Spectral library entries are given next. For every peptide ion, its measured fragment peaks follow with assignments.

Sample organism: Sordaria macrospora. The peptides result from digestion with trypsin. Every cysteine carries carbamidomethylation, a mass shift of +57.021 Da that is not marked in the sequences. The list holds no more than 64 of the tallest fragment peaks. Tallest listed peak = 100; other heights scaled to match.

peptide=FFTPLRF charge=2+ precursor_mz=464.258
70.066 9 imm(P)
72.081 9
84.045 7
86.097 79 imm(L/I)
110.072 9
120.081 100 imm(F)
136.075 32
173.129 8
175.119 8
183.113 6
197.266 4
201.124 6
229.118 6
233.629 6
249.132 8
249.634 9
266.666 12 y_4 2+
267.149 57 a_2
282.181 4
289.161 17
293.148 2
295.144 19 b_2
299.101 2
299.137 15
299.700 3
308.184 6 y_5-H2O 2+
321.659 5
322.183 6
327.133 4
341.166 2
349.670 11
350.172 40
360.198 22
361.028 2
381.719 8 b_6 2+
385.256 6
396.191 2 b_3
398.677 11
399.170 8
407.184 13
407.685 77
435.269 7 y_3
455.222 10
466.253 11
486.305 4
497.259 11
509.242 2
515.296 4 y_4-NH3
532.324 56 y_4
537.289 10
585.294 3
589.345 13
633.372 47 y_5
642.311 5
643.358 9
652.312 7
698.331 5
699.335 16
762.428 6 b_6
765.396 3
780.439 8 y_6
813.365 2
814.358 25
864.455 2
Confidence in the match: very high, 99%

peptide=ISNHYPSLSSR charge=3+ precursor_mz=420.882
87.100 2
110.071 18 imm(H)
120.081 1
136.075 14 imm(Y)
147.113 1
173.128 6 a_2
175.119 9 y_1
178.133 1
185.092 1 int(PS)
201.123 3 b_2
235.082 4
244.165 1
245.124 2 y_2-NH3
252.109 8 int(NH)
257.198 5
262.151 3 y_2
273.134 6 int(HY-CO)
294.150 4
301.128 8 int(HY)
311.146 1
314.146 1
315.176 2
321.131 13 int(SNH-H2O)
322.113 9
323.678 5 y_6 2+
332.156 2 y_3-NH3
339.140 29 int(SNH)
349.182 22 y_3
415.170 3 int(NHY)
424.230 7 a_4
435.269 3
443.169 1
452.223 5 b_4
457.182 3
462.266 12 y_4
473.738 5 y_8 2+
474.208 7
484.190 1
485.177 3
502.204 13 int(SNHY)
504.728 1
547.751 1
549.297 17 y_5
556.760 2
565.272 2 y_10-H2O 2+
565.761 3 y_10-NH3 2+
570.271 1
574.277 6 y_10 2+
587.291 4 a_5
615.291 8 b_5
628.339 11 y_6-H2O
629.328 3 y_6-NH3
646.351 100 y_6
781.355 3 b_7-H2O
785.465 1
791.395 3
792.388 1 y_7-NH3
799.371 3 b_7
809.413 35 y_7
946.468 2 y_8
1069.665 1
Confidence in the match: very high, 99%

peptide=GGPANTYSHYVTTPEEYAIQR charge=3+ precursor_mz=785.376
169.094 2
175.120 5 y_1
185.091 2
199.107 5 int(TP)
212.103 10 b_3
227.102 7 int(PE)
255.144 5 a_4
267.116 5
283.140 6 b_4
288.202 2
295.110 3
301.795 3
303.177 3 y_2
352.160 2
356.144 5 int(PEE)
380.156 3 b_5-NH3
388.159 3 int(YSH)
416.261 3 y_3
417.249 2
487.298 8 y_4
579.254 6
650.364 16 y_5
652.270 2
692.331 3
757.382 2
766.314 4
779.405 23 y_6
791.404 8
865.378 4
885.385 5 b_9
890.453 4
908.442 18 y_7
922.438 2
934.395 5
947.494 12
959.385 4
977.403 5
985.429 3
987.492 2 y_8-H2O
1005.498 100 y_8
1031.417 4 b_10-NH3
1033.465 2
1036.979 4
1048.445 5 b_10
1061.518 3
1062.521 4
1063.507 4 y_18-NH3 2+
1075.538 3
1106.549 15 y_9
1147.522 10 b_11
1171.563 2
1173.504 3
1183.493 2
1189.600 6
1207.594 31 y_10
1230.547 2 b_12-H2O
1248.557 2 b_12
1276.621 8
1306.667 6 y_11
1307.655 7
1314.594 2
1331.583 4
1349.593 4
1469.734 9 y_12
Confidence in the match: very high, 99%

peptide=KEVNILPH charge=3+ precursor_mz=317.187
70.029 1
70.066 7 imm(P)
72.081 9 imm(V)
79.378 1
84.081 28 imm(K-NH3)
86.097 100 imm(L/I)
87.056 9 imm(N)
88.040 3
101.108 1 a_1
102.351 1
110.072 18 imm(H)
116.071 1
120.081 5
126.435 1
126.448 1
126.468 1
129.102 13
137.131 7
138.065 1 y_1-H2O
147.113 2
155.117 2
156.077 67 y_1
166.061 2
183.113 5
183.150 4 int(LP-CO)
197.165 1
197.527 1
197.548 3
198.123 1
211.145 2 int(LP)
232.140 7
235.119 45 y_2-H2O
240.133 8 b_2-H2O
253.129 46 y_2
258.146 2 b_2
261.650 2
263.114 1
270.164 10
291.824 1
294.178 1
297.192 4
339.203 5 b_3-H2O
340.188 2 b_3-NH3
343.161 2 int(EVN)
355.161 2
357.212 11 b_3
360.789 1
366.213 8 y_3
376.202 1
379.208 1
426.236 2
428.822 1
436.225 4
454.230 20 b_4-NH3
468.240 1
471.257 12 b_4
539.322 2
549.305 2
556.345 2 a_5
567.316 12 b_5-NH3
584.339 5 b_5
846.037 2
934.322 1
Confidence in the match: very high, 99%

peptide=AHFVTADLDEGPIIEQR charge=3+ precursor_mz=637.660
136.075 3
155.082 11 int(GP)
175.119 14 y_1
183.149 25 int(PI-CO)
185.056 2
192.077 5
196.667 3
201.124 8 int(VT)
209.103 29 b_2
211.143 10 int(PI)
229.118 12 int(DL)
240.170 6
245.076 14 int(DE)
266.116 2
268.166 4 int(GPI)
286.151 3 y_2-NH3
288.119 3 int(TAD)
302.097 5 int(DEG)
303.177 33 y_2
317.175 3
344.144 2 int(DLD)
351.201 5
356.170 40 b_3
380.157 2
406.734 2 y_7 2+
412.194 2
414.212 3 y_3-H2O
415.190 3 y_3-NH3
432.221 41 y_3
432.283 2
455.240 21 b_4
516.234 2
528.279 2 y_4-NH3
534.260 2
538.276 9 b_5-H2O
544.105 1
545.304 87 y_4
556.286 9 b_5
609.311 7 b_6-H2O
610.325 2
627.320 11 b_6
643.380 2
658.389 34 y_5
724.345 6 b_7-H2O
742.350 57 b_7
755.441 100 y_6
755.581 1
812.461 73 y_7
827.440 2 a_8
855.440 12 b_8
856.425 7
923.489 8 y_8-H2O
941.505 20 y_8
953.456 2
970.469 28 b_9
1038.517 2 y_9-H2O
1056.520 8 y_9
1057.537 13
1099.486 4
1138.543 2
1139.509 3
1156.510 10 b_11
1157.533 10
1251.525 2
Confidence in the match: very high, 99%